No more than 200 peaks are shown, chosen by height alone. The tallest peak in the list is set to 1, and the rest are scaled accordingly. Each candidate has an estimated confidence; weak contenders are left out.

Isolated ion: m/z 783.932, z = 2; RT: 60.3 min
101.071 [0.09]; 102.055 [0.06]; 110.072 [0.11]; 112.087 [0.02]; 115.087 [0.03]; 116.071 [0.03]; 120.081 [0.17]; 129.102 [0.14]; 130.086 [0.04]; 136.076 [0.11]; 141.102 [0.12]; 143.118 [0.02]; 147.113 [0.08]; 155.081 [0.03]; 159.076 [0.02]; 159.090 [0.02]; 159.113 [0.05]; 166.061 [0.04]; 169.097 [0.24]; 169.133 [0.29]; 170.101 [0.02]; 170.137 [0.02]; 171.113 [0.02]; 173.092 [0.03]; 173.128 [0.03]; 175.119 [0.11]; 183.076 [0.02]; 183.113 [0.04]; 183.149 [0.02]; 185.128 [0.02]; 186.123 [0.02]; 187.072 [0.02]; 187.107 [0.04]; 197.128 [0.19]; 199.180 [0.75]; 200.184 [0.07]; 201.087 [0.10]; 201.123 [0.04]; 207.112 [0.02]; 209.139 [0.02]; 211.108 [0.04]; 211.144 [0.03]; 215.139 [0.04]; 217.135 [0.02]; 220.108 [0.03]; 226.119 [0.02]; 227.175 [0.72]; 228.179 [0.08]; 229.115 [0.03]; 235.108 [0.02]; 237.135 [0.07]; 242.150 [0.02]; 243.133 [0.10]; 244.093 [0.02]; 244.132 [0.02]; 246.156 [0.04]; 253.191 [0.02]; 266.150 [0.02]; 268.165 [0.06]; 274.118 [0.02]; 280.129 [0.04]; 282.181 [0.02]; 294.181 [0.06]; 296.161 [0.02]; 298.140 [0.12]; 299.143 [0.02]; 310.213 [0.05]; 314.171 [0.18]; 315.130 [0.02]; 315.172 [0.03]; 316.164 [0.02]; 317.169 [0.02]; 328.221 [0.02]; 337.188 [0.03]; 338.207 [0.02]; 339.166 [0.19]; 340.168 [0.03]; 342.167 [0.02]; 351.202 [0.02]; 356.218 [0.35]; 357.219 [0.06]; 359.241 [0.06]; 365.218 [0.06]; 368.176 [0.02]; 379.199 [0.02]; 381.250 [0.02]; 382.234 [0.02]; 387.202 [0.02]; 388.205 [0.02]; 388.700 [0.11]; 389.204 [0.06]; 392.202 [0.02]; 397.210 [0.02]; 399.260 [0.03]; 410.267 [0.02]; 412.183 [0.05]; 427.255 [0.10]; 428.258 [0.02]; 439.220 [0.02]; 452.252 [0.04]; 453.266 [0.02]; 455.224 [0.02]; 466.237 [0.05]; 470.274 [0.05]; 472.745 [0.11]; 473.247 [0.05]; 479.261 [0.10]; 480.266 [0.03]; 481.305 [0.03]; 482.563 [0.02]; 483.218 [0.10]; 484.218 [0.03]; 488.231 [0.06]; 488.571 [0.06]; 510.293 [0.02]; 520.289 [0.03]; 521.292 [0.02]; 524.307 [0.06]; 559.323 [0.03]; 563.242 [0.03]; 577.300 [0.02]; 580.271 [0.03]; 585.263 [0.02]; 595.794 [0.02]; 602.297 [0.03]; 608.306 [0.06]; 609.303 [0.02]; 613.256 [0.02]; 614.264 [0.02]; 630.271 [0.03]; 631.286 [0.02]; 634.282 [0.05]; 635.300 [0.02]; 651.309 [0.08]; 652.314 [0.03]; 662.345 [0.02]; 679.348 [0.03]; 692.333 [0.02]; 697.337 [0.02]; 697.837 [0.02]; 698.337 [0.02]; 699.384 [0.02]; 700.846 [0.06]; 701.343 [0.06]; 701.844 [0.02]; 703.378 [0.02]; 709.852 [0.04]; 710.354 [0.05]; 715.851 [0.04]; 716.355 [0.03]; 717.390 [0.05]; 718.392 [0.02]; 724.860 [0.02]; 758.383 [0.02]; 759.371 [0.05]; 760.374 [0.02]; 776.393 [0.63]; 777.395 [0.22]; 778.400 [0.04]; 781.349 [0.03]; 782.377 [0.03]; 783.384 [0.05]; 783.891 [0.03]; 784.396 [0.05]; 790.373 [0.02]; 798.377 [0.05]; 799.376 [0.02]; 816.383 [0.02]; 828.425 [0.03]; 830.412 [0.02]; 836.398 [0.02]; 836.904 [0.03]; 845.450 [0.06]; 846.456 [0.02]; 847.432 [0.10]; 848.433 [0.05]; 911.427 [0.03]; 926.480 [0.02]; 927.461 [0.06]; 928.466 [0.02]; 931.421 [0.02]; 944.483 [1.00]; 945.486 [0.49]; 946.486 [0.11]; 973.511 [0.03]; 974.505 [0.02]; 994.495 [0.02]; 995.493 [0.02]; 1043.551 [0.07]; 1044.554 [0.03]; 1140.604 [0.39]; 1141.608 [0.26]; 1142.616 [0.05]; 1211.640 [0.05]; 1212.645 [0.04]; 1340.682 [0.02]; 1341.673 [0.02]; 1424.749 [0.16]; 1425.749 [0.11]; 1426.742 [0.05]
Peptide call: LLEAPVPAPAENAFK
Assignment confidence: very strong, 99%
Mods: none
Monoisotopic mass: 1565.8453 Da
Matched intensity: 68%
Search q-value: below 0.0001
Labelled peaks:
ion	m/z
y9	944.483
a2	199.180
b2	227.175
y7	776.393
y9 iso1	945.486
y11	1140.604
b3	356.218
internal PV-CO	169.133
y11 iso1	1141.608
internal AP	169.097
y7 iso1	777.395
internal PV	197.128
internal LEA	314.171
imm. F	120.081
y1-H2O	129.102
internal EAP	298.140
internal AP-CO	141.102
y9(2+)	472.745
y9 iso2	946.486
y7(2+)	388.700
internal EA	201.087
y8	847.432
b4	427.255
internal PAENA	483.218
internal LE	243.133
y4	479.261
y1	147.113
b2 iso1	228.179
a2 iso1	200.184
y10	1043.551
imm. E	102.055
internal APV	268.165
y3	365.218
y2	294.181
y9-NH3	927.461
b5	524.307
y7(2+) iso1	389.204
y5	608.306
b3 iso1	357.219
y12	1211.640
internal PAEN	412.183
y7-NH3	759.371
y9(2+) iso1	473.247
y11 iso2	1142.616
y8 iso1	848.433
y1-NH3	130.086
internal EAP-H2O	280.129
y12 iso1	1212.645
internal LE-CO	215.139
y7 iso2	778.400
internal LEA iso1	315.172
internal EA-CO	173.092
internal PAPAEN	580.271
y4 iso1	480.266
y10 iso1	1044.554
internal PAPA	337.188
internal PAENA iso1	484.218
a4	399.260
internal PV-CO iso1	170.137
b3-H2O	338.207
y7-H2O	758.383
a3	328.221
y9-H2O	926.480
y7-NH3 iso1	760.374
y9-NH3 iso1	928.466
internal AP iso1	170.101
internal EAPV	397.210
y13	1340.682
internal AEN	315.130
internal PAP	266.150
internal EA-H2O	183.076
internal LEA-H2O	296.161
internal EN	244.093
internal EAP iso1	299.143
b4 iso1	428.258

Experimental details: The analysed material came from Drosophila melanogaster. Proteins were digested with trypsin. Recorded with HCD fragmentation (instrument: Q Exactive).